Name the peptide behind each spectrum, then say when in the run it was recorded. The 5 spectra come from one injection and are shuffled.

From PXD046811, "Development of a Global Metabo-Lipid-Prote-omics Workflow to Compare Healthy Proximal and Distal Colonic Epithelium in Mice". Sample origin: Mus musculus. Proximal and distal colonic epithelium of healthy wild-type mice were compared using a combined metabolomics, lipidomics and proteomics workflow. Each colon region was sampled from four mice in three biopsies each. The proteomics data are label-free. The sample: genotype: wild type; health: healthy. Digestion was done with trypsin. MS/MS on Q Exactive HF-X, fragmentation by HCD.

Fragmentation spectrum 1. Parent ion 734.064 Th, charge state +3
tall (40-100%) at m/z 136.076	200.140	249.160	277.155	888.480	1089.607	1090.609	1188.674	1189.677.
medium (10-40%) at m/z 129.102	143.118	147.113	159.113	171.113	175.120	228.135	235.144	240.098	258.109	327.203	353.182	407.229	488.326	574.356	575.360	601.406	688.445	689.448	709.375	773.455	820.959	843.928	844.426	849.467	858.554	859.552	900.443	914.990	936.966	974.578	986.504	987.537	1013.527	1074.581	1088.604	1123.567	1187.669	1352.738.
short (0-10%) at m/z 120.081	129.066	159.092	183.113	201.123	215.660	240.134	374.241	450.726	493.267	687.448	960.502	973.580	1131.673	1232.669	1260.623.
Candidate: VAGMAKPNMIISVN[Deamidated]GDLVTIR - 99%
Explained peaks: a2 at 143.118; b2 at 171.113; y1 at 175.120; a3 at 200.140; b3 at 228.135; b9 2+ at 450.726; y4 at 488.326; y5 at 601.406; y7 at 773.455; y8 at 888.480; b9 at 900.443; b10 at 1013.527; y10 at 1074.581; y11 at 1187.669
RT (min): 94.6

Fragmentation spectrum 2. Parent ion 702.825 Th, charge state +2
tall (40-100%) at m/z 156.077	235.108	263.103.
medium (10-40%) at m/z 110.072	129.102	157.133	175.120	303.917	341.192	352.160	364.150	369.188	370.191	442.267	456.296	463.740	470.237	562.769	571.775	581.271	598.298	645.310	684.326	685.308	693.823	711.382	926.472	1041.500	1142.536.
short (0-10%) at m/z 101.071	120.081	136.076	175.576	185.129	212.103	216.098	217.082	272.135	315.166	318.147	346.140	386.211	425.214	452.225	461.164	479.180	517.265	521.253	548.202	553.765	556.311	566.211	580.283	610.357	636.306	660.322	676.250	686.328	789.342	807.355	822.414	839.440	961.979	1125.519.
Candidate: DFTDSQLQEGKH - 99%
Explained peaks: imm(Q) at 101.071; imm(H) at 110.072; imm(F) at 120.081; y1 at 156.077; int(SQ) at 216.098; int(TD) at 217.082; a2 at 235.108; b2 at 263.103; int(EGK) at 315.166; y3 at 341.192; b3-H2O at 346.140; b3 at 364.150; y4-H2O at 452.225; b4-H2O at 461.164; y8 2+ at 463.740; y4 at 470.237; b4 at 479.180; y9 2+ at 521.253; b5-H2O at 548.202; y10-H2O 2+ at 562.769; b5 at 566.211; y10 2+ at 571.775; y5-H2O at 580.283; y5-NH3 at 581.271; y5 at 598.298; y11-H2O 2+ at 636.306; y11 2+ at 645.310; prec-H2O 2+ at 693.823; y6 at 711.382; b7-H2O at 789.342; b7 at 807.355; y7-NH3 at 822.414; y7 at 839.440; y8 at 926.472; y9 at 1041.500; y10-NH3 at 1125.519; y10 at 1142.536
RT (min): 43.1

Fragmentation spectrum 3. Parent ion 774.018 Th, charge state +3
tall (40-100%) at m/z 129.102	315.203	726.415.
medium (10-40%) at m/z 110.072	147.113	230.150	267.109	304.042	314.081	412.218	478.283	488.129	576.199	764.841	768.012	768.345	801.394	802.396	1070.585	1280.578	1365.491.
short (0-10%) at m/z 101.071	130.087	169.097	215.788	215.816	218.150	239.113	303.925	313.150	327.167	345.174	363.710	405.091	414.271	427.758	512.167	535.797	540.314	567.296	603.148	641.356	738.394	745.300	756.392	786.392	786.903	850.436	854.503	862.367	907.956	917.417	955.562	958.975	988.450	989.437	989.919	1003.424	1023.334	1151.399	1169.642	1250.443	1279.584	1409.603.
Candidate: C[Pyro-carbamidomethyl]C[Carbamidomethyl]TTDKC[Carbamidomethyl]NQVDTKPSQVPAK - 90%
Explained peaks: imm(Q) at 101.071; y1-H2O at 129.102; y1-NH3 at 130.087; y1 at 147.113; int(PA) at 169.097; y2 at 218.150; int(TK) at 230.150; b2 at 304.042; int(PSQ) at 313.150; y3 at 315.203; int(TDK-H2O) at 327.167; int(TDK) at 345.174; y7 2+ at 363.710; b3 at 405.091; int(PSQV) at 412.218; y4 at 414.271; y8 2+ at 427.758; y9 2+ at 478.283; b4-H2O at 488.129; b8 2+ at 512.167; y10 2+ at 535.797; b9 2+ at 576.199; b5-H2O at 603.148; y7 at 726.415; prec-H2O 3+ at 768.012; prec-NH3 3+ at 768.345; y14 2+ at 786.392; y15 2+ at 850.436; y8 at 854.503; y16 2+ at 907.956; y9 at 955.562; b17 2+ at 1003.424; b8 at 1023.334; y10 at 1070.585; b9 at 1151.399; y11 at 1169.642; b11 at 1365.491
RT (min): 38.8

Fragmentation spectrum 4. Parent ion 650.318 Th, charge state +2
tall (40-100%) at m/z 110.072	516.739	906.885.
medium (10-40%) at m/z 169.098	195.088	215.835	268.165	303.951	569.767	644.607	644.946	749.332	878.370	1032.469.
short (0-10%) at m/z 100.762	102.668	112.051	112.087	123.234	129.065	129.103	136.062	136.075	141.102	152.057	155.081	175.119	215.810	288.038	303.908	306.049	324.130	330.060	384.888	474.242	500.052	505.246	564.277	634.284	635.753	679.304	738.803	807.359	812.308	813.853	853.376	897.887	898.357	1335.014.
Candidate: APVPGAQN[Deamidated]SSQSR - 98%
Explained peaks: imm(R-NH3) at 112.087; a2 at 141.102; b2 at 169.098; y1 at 175.119; b3 at 268.165; y10 2+ at 516.739; y5 at 564.277; y6 at 679.304; y7 at 807.359; y10 at 1032.469
RT (min): 28.0

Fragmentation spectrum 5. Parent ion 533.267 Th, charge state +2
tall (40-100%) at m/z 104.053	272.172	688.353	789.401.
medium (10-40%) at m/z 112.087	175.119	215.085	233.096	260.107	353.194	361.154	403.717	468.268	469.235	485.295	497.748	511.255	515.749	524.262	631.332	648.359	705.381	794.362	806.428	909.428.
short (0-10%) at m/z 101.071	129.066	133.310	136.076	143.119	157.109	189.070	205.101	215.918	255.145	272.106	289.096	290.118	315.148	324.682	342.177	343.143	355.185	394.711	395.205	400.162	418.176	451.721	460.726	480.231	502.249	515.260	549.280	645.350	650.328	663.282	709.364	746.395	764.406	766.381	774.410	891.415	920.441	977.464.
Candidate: AGMTGYGRPR - 99%
Explained peaks: a2 at 101.071; imm(M) at 104.053; imm(R-NH3) at 112.087; b2 at 129.066; imm(Y) at 136.076; y1-H2O at 157.109; y1 at 175.119; int(GM) at 189.070; int(MT-CO) at 205.101; int(MT-H2O) at 215.085; int(MT) at 233.096; y2-NH3 at 255.145; b3 at 260.107; int(GMT-H2O) at 272.106; y2 at 272.172; int(GMT) at 290.118; y5 2+ at 324.682; b4-H2O at 343.143; y6 2+ at 353.194; b4 at 361.154; y7-H2O 2+ at 394.711; y7-NH3 2+ at 395.205; b5-H2O at 400.162; y7 2+ at 403.717; b5 at 418.176; y8-NH3 2+ at 460.726; y4-NH3 at 468.268; y8 2+ at 469.235; y4 at 485.295; y9 2+ at 497.748; prec-H2O 2+ at 524.262; y5-NH3 at 631.332; y5 at 648.359; y6-NH3 at 688.353; y6 at 705.381; y7-NH3 at 789.401; b8 at 794.362; y7 at 806.428; b9 at 891.415; y8-NH3 at 920.441; y9-NH3 at 977.464
RT (min): 32.6